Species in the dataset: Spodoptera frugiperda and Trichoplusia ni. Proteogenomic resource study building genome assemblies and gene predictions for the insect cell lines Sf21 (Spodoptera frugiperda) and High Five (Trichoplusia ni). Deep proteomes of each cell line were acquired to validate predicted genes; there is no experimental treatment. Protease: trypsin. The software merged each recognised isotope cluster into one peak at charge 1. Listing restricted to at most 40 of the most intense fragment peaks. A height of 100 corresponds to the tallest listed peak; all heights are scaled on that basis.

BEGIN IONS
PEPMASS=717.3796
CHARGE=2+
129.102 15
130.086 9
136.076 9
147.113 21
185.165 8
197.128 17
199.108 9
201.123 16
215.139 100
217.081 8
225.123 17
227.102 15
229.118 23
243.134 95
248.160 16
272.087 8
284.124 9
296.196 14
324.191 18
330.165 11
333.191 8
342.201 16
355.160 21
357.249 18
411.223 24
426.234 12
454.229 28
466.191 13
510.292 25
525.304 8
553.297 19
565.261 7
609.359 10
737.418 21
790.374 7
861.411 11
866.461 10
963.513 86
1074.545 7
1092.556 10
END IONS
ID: ELVEPEGAVVYTK [high]
Modified residues: none | Elemental formula: C65H104N14O22 | Mass error: -0.2 ppm | Share of listed intensity explained: 81% | Bonds covered: 10 of 12 | Observed mass: 1432.745 Da | Residues whose order the peaks leave open: E1-L2, G7-A8
Assigned peaks: a(2) at 215.139; b(2) at 243.134; y(9) at 963.513; int. PEGAV at 454.229; y(4) at 510.292; y(3) at 411.223; int. VE at 229.118; y(1) at 147.113; int. PEGA at 355.160; y(7) at 737.418; int. PEGAVV at 553.297; b(3)-H2O at 324.191; b(2)-H2O at 225.123; b(3) at 342.201; int. VE-CO at 201.123; y(2) at 248.160; y(1)-H2O at 129.102; int. EP at 227.102; y(10) at 1092.556; y(5) at 609.359; y(8) at 866.461; int. EP-CO at 199.108; int. PEG at 284.124; immonium Y at 136.076; y(1)-NH3 at 130.086; y(10)-H2O at 1074.545